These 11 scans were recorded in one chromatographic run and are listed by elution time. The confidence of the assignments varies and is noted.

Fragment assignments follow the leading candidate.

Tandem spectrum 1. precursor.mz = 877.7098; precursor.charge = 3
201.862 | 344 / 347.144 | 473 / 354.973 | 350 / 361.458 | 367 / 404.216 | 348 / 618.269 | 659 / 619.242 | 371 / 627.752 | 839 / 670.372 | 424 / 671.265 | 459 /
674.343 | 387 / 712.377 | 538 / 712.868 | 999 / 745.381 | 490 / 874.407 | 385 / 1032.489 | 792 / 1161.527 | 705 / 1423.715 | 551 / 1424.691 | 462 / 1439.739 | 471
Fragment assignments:
  674.343 y_6
  745.381 y_7
  1032.489 y_10
  1161.527 y_11
  627.752 b_12 2+
  671.265 b_13 2+
  619.242 b_12-NH3 2+
Hits:
* RDDVESHGDGADSQESAEAAAEEVR at M+1: probable

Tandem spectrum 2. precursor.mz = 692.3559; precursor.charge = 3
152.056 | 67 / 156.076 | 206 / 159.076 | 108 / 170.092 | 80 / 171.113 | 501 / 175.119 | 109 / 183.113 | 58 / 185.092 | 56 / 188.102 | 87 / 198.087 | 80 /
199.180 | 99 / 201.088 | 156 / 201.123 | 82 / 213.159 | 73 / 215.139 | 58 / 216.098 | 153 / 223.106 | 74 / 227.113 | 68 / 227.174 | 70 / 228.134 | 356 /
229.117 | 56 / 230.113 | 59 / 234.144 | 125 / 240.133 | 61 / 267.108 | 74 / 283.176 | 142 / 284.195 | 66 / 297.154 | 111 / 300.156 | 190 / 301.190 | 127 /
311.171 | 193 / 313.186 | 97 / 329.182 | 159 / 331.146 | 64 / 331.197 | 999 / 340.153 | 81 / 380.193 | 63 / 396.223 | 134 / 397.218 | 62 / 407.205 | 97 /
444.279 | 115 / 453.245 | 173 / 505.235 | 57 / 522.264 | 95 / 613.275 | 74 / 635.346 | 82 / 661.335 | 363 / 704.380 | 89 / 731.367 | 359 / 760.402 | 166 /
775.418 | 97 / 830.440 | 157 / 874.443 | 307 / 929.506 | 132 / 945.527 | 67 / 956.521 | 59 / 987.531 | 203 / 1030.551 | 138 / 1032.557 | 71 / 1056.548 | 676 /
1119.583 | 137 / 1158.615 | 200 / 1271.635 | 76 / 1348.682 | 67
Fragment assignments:
  156.076 y_1
  227.113 y_2
  397.218 y_4
  704.380 y_7
  775.418 y_8
  945.527 y_10
  1032.557 y_11
  1119.583 y_12
  1348.682 y_14
  171.113 b_2
  300.156 b_3
Hits:
* VAELDAQTQSSGLAGHIGIAH: secure

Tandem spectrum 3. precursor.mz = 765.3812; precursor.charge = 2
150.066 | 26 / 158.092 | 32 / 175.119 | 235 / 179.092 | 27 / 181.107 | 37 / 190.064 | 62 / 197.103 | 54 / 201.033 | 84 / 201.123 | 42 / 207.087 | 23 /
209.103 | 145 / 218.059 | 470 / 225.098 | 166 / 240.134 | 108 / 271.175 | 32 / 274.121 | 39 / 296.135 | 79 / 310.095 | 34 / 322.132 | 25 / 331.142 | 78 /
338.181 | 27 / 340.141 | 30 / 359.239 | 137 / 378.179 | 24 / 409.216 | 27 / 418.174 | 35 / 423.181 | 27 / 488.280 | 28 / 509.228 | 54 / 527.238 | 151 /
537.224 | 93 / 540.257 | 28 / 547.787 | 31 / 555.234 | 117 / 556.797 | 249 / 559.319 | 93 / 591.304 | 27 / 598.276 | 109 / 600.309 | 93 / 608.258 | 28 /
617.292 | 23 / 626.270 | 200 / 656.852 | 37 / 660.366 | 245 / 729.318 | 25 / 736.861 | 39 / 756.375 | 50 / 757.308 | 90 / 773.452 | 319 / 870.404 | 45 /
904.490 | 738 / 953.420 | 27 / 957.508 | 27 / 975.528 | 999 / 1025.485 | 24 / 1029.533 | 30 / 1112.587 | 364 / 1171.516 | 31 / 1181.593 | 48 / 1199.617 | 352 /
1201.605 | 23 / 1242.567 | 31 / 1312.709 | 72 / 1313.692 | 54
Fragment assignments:
  175.119 y_1
  359.239 y_3
  488.280 y_4
  559.319 y_5
  660.366 y_6
  773.452 y_7
  904.490 y_8
  975.528 y_9
  1112.587 y_10
  556.797 y_10 2+
  1199.617 y_11
  600.309 y_11 2+
  1312.709 y_12
  656.852 y_12 2+
  218.059 b_2
  331.142 b_3
  418.174 b_4
  555.234 b_5
  626.270 b_6
  757.308 b_7
  1171.516 b_11
  1242.567 b_12
  158.092 y_1-NH3
  271.175 y_2-NH3
  957.508 y_9-H2O
  547.787 y_10-H2O 2+
  591.304 y_11-H2O 2+
  537.224 b_5-H2O
  608.258 b_6-H2O
  190.064 a_2
  527.238 a_5
  598.276 a_6
  729.318 a_7
  756.375 p-H2O 2+
  181.107 int HA-CO
  197.103 int SH-CO
  201.123 int LS
  207.087 int SH-H2O
  209.103 int HA
  225.098 int SH
  274.121 int C(+57.02)L
  296.135 int SHA
  338.181 int LSH
  340.141 int HAM
  409.216 int LSHA
Hits:
* GC(+57.02)LSHAMLTAEAIR: secure

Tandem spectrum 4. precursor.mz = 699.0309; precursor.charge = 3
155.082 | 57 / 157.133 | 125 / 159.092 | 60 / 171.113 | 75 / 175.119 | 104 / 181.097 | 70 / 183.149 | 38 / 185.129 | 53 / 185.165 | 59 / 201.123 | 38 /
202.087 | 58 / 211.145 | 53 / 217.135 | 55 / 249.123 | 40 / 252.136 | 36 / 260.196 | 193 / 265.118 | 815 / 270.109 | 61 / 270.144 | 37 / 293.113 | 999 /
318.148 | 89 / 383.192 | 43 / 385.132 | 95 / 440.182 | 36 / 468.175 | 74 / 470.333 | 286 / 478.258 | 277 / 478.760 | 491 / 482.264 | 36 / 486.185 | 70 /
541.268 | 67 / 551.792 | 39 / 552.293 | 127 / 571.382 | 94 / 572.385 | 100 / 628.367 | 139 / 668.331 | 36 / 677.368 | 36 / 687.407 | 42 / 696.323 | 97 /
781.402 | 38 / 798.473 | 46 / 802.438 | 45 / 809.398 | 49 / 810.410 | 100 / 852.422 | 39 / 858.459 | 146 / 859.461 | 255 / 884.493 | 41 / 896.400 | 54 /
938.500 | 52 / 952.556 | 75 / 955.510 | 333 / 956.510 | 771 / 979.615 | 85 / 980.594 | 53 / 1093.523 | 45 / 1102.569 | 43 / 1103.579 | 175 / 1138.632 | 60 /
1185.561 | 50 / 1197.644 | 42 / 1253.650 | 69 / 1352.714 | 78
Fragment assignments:
  260.196 y_2
  952.556 y_8
  1138.632 y_10
  1253.650 y_11
  1352.714 y_12
  185.129 b_2
  852.422 b_16-NH3 2+
  157.133 a_2
  159.092 imm(W)
Hits:
* LAN(+0.98)GTWVVDGEPVRPQDIK: uncertain

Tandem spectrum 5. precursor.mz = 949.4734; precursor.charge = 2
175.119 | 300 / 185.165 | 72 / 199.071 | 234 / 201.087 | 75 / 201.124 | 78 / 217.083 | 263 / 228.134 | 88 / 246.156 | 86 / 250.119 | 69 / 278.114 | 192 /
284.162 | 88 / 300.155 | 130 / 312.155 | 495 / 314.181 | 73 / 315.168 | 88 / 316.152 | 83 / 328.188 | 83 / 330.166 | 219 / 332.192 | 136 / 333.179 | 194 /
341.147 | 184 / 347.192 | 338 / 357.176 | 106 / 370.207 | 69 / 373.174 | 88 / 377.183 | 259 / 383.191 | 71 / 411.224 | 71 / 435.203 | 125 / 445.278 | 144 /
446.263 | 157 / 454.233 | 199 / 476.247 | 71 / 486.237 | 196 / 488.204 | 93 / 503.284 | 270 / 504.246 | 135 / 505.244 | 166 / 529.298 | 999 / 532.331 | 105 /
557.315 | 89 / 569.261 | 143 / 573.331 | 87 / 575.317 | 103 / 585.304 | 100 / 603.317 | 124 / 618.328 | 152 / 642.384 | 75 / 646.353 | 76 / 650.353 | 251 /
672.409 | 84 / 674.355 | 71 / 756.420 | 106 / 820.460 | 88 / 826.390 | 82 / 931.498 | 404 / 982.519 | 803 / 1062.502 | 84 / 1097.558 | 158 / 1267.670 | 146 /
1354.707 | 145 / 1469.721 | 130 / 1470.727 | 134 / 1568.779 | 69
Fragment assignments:
  333.179 y_3
  529.298 y_5
  642.384 y_6
  756.420 y_7
  982.519 y_9
  1097.558 y_10
  1267.670 y_12
  1354.707 y_13
  1469.721 y_14
  1568.779 y_15
  217.083 b_2
  330.166 b_3
  315.168 y_3-H2O
  316.152 y_3-NH3
  199.071 b_2-H2O
  312.155 b_3-H2O
  411.224 b_4-H2O
  201.124 int SI
  228.134 int NL
  328.188 int IVN(+0.98)
  341.147 int PEN
  357.176 int ENL
  373.174 int N(+0.98)SGL
  383.191 int GLDP
  454.233 int PENL
  650.353 int PENLPV
  1470.727 y_14 iso1
Hits:
* ESIVN(+0.98)SGLDPENLPVADK: probable

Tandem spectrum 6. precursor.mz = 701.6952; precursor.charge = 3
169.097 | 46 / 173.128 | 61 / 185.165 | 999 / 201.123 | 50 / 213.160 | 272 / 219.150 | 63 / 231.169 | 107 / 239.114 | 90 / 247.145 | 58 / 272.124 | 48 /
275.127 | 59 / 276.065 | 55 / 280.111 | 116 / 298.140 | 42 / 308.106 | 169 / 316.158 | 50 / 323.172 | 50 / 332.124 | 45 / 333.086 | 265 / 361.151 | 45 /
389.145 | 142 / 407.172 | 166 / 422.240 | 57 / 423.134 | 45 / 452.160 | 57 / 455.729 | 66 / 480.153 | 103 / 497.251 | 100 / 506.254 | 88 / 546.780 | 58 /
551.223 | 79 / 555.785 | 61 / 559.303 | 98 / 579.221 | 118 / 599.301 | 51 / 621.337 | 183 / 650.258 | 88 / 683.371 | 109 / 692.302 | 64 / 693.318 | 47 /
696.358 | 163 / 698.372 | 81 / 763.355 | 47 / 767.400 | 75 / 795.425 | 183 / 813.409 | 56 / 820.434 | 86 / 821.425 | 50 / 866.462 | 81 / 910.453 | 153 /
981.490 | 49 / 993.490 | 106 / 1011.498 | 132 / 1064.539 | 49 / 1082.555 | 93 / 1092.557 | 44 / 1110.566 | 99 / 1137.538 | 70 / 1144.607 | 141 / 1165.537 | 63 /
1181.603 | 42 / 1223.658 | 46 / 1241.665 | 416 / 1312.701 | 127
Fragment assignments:
  231.169 y_2
  683.371 y_6
  820.434 y_7
  1144.607 y_10
  1241.665 y_11
  621.337 y_11 2+
  1312.701 y_12
  213.160 b_2
  692.302 b_6
  1223.658 y_11-H2O
  185.165 a_2
  272.124 int VGD
  323.172 int PPQ
  333.086 int GDC(+57.02)
  407.172 int C(+57.02)FV
  422.240 int PPQV
  423.134 int DC(+57.02)F
  480.153 int GDC(+57.02)F
  559.303 int PPQVH
  599.301 int PQVHH
  696.358 int PPQVHH
  698.372 int PQVHHV
Hits:
* LVGDC(+57.02)FVAPPQVHHVN(+0.98)TVI: probable

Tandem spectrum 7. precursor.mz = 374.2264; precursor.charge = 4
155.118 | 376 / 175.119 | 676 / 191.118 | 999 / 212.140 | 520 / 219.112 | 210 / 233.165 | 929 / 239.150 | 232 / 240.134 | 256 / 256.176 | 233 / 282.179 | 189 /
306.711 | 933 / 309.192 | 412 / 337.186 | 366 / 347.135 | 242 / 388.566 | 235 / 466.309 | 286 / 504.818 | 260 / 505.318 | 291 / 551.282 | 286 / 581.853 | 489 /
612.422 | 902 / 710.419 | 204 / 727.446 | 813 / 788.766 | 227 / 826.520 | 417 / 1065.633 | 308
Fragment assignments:
  612.422 y_5
  306.711 y_5 2+
  727.446 y_6
  826.520 y_7
  504.818 y_9 2+
  1065.633 y_10
  581.853 y_11 2+
  219.112 b_2
  710.419 y_6-NH3
  191.118 a_2
  240.134 int GS(-18.01)L
  256.176 int VR
  337.186 int LPGS(-18.01)
  551.282 int PGS(-18.01)LVD
  505.318 y_9 2+ iso1
Hits:
* AFLPGS(-18.01)LVDVRPIK: probable

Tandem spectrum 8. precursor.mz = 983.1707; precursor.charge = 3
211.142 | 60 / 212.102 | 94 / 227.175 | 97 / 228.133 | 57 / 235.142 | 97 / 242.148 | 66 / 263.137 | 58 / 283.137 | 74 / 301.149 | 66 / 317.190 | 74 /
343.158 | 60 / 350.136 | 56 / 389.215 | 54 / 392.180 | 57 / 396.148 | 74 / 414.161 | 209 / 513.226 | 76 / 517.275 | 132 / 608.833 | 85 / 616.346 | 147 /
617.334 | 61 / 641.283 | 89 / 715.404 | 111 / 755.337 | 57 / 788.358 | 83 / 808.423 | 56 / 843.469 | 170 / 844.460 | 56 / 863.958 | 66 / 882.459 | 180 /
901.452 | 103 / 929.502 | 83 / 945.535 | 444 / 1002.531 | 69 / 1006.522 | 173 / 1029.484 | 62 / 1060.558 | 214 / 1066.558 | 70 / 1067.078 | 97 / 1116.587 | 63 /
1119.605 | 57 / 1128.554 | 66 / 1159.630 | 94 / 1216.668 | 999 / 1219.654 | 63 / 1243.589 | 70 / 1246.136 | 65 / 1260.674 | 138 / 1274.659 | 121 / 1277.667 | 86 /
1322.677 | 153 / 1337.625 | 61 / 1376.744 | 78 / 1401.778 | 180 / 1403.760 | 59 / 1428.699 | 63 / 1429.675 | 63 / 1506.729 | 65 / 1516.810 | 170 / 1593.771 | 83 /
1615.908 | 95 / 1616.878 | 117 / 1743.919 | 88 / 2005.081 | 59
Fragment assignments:
  317.190 y_3
  517.275 y_5
  616.346 y_6
  715.404 y_7
  843.469 y_8
  1006.522 y_9
  1119.605 y_10
  1216.668 y_11
  608.833 y_11 2+
  1401.778 y_13
  1516.810 y_14
  1615.908 y_15
  808.423 y_15 2+
  1743.919 y_16
  1002.531 y_18 2+
  1066.558 y_19 2+
  1322.677 y_25 2+
  863.958 y_16-NH3 2+
  211.142 int PL
  212.102 int NP
  228.133 int VQ
  242.148 int LQ
  301.149 int DGK
  343.158 int DVQ
  389.215 int QFL
  414.161 int PGGSD
  513.226 int PGGSDV
Hits:
* TSNPGGSDVQFLQVDGKPLYQVVAEAAR at M+1: probable

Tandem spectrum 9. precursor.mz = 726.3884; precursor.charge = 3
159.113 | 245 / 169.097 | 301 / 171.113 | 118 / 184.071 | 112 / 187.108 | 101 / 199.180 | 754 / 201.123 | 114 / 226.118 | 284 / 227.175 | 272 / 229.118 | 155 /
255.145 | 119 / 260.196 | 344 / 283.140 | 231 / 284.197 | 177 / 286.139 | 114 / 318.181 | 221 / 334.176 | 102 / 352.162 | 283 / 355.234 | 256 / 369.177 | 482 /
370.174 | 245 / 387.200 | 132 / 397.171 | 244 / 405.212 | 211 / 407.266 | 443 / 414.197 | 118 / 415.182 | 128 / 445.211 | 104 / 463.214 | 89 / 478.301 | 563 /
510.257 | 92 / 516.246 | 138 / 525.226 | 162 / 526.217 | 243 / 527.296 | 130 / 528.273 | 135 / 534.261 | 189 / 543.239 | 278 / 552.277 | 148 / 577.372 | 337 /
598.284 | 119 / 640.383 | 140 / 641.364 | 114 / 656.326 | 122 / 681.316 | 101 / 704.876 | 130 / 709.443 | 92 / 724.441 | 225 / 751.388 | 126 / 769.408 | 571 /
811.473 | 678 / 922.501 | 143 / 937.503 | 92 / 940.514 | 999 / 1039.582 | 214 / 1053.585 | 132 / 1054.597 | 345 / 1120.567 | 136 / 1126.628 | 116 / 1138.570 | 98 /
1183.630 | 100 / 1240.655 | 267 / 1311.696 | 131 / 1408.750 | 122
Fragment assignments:
  260.196 y_2
  407.266 y_3
  478.301 y_4
  577.372 y_5
  724.441 y_6
  811.473 y_7
  940.514 y_8
  1039.582 y_9
  1183.630 y_11
  1240.655 y_12
  1311.696 y_13
  1408.750 y_14
  704.876 y_14 2+
  227.175 b_2
  355.234 b_3
  769.408 b_7
  937.503 b_9
  1138.570 b_12
  922.501 y_8-H2O
  510.257 b_5-NH3
  1120.567 b_12-H2O
  199.180 a_2
  159.113 int SV-CO
  169.097 int PA
  171.113 int GI
  187.108 int SV
  201.123 int VE-CO
  226.118 int PAG
  229.118 int VE
  283.140 int PAGG
  286.139 int N(+0.98)GI
  318.181 int FVA
  334.176 int SFV
  370.174 int PAGGS
  405.212 int SFVA
  414.197 int IQN(+0.98)G
  415.182 int N(+0.98)GIE
Hits:
* LIQN(+0.98)GIEPAGGSVESFVAFIK: probable

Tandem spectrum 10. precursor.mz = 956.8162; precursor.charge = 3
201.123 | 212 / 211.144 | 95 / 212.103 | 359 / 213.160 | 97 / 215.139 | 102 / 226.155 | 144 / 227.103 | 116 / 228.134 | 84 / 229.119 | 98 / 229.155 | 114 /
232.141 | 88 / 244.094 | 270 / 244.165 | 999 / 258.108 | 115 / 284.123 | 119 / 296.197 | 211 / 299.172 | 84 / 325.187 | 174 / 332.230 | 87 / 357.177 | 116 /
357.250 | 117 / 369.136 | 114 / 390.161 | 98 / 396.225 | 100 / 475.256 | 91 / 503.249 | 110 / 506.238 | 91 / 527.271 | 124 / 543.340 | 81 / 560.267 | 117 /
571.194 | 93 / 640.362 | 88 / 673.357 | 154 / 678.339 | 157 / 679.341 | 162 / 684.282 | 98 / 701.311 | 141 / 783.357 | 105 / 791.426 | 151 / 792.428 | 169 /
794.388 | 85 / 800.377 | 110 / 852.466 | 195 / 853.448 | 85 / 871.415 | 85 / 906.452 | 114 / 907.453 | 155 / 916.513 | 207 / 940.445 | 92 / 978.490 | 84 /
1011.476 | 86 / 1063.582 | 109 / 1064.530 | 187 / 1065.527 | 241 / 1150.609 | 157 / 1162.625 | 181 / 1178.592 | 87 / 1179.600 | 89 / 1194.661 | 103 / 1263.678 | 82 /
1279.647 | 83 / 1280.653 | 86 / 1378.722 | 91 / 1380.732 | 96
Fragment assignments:
  244.165 y_2
  357.250 y_3
  916.513 y_8
  1063.582 y_9
  1150.609 y_10
  1378.722 y_12
  258.108 b_2
  701.311 b_6
  800.377 b_7
  871.415 b_8
  226.155 y_2-H2O
  369.136 b_3-NH3
  571.194 b_5-NH3
  684.282 b_6-NH3
  783.357 b_7-NH3
  940.445 b_9-H2O
  1011.476 b_10-H2O
  284.123 int GPE
  299.172 int GIQ
  357.177 int IQD
  503.249 int PEYL
Hits:
* QEQSDIVASAYGIQDLSFGPEYLIPK: probable

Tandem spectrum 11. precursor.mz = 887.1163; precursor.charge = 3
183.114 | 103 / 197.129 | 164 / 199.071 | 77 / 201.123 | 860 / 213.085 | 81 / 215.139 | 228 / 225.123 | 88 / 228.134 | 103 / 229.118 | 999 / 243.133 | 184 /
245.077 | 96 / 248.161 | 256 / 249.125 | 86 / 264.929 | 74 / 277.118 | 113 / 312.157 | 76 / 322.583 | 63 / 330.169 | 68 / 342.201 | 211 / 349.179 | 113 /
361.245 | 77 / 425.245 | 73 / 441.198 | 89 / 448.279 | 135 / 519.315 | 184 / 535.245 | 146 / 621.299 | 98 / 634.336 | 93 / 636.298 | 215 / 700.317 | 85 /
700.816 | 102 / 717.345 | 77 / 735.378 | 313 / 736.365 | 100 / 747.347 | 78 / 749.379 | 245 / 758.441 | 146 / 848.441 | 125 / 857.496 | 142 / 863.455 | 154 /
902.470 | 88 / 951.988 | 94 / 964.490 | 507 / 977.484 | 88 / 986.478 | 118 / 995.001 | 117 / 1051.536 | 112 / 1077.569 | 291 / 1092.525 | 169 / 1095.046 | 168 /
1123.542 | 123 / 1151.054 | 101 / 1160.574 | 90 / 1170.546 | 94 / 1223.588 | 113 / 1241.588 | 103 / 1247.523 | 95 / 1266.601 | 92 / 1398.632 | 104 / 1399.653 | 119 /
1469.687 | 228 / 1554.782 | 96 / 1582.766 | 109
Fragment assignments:
  248.161 y_2
  361.245 y_3
  448.279 y_4
  519.315 y_5
  634.336 y_6
  735.378 y_7
  863.455 y_8
  964.490 y_9
  1077.569 y_10
  995.001 y_18 2+
  1051.536 y_19 2+
  1095.046 y_20 2+
  229.118 b_2
  342.201 b_3
  1398.632 b_12
  1469.687 b_13
  1582.766 b_14
  986.478 y_18-NH3 2+
  1151.054 y_21-NH3 2+
  201.123 a_2
  197.129 int LT-H2O
  215.139 int LT
  225.123 int EL-H2O
  228.134 int VQ
  243.133 int EL
  249.125 int FE-CO
  277.118 int FE
  312.157 int LES-H2O
  330.169 int LES
Hits:
* VELESLSVQDFEAILTQTDASLTK with a sodium ion in place of a proton (+21.982 Da) (unlocalised): probable

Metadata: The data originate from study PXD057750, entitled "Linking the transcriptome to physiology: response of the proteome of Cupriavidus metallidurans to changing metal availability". Sampled organism(s): Cupriavidus metallidurans CH34. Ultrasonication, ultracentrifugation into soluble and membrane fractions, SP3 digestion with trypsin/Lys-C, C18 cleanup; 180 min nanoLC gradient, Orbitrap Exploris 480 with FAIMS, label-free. Experimental condition: medium: Tris-buffered mineral salt medium with sodium gluconate. The protein sample was treated with trypsin for digestion. Acquisition: HCD on Orbitrap Exploris 480.